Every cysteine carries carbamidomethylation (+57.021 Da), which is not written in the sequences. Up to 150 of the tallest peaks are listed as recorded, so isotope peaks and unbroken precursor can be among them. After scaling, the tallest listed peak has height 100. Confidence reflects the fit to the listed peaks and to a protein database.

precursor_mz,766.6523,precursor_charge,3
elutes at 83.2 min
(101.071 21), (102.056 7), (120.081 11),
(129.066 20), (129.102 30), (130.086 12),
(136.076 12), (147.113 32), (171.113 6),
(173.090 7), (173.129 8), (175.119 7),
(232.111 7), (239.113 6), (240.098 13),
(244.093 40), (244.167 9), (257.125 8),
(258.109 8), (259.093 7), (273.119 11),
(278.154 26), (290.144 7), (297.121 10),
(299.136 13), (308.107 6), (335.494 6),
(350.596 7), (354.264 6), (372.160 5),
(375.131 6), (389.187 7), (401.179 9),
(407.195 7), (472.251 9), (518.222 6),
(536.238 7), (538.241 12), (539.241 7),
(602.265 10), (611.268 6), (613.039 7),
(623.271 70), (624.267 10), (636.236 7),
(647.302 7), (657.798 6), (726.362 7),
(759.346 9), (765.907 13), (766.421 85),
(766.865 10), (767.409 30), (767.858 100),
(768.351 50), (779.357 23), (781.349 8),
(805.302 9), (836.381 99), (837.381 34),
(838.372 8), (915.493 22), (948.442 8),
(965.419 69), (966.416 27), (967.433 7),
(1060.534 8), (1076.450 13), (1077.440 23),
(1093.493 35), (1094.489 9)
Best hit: AGDMGNCVSGQQQEGGVSEEMK
Certainty: 0.99
Molecular formula: C88H144N28O38S3
Theoretical neutral mass: 2296.9358 Da
Protein match: Raftlin (RFTN1, Q14699)
Location: 488-509
Taxon: Homo sapiens
Measured neutral mass: 2296.935 Da
Peaks accounted for: 147.113 is y1; 278.154 is y2; 407.195 is y3; 536.238 is y4; 623.271 is y5; 779.357 is y7; 836.381 is y8; 965.419 is y9; 1093.493 is y10; 611.268 is y11++; 129.066 is b2; 244.093 is b3; 375.131 is b4; 805.302 is b8; 129.102 is y1-H2O; 130.086 is y1-NH3; 389.187 is y3-H2O; 518.222 is y4-H2O; 1076.450 is y10-NH3; 538.241 is y10-H2O++; 602.265 is y11-H2O++; 101.071 is a2; 240.098 is internal QE-H2O; 257.125 is internal QQ; 258.109 is internal QE; 259.093 is internal EE; 273.119 is internal SGQ; 401.179 is internal SGQQ; 102.056 is imm E; 837.381 is y8 iso1; 966.416 is y9 iso1; 1094.489 is y10 iso1

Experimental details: This one is from Homo sapiens. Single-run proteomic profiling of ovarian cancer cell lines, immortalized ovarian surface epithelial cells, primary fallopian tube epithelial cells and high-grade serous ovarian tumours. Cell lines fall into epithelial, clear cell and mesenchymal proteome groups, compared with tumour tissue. Recorded for this sample: material: cell line; strain: IOSE7675. Enzyme: trypsin. The fragmentation method was HCD.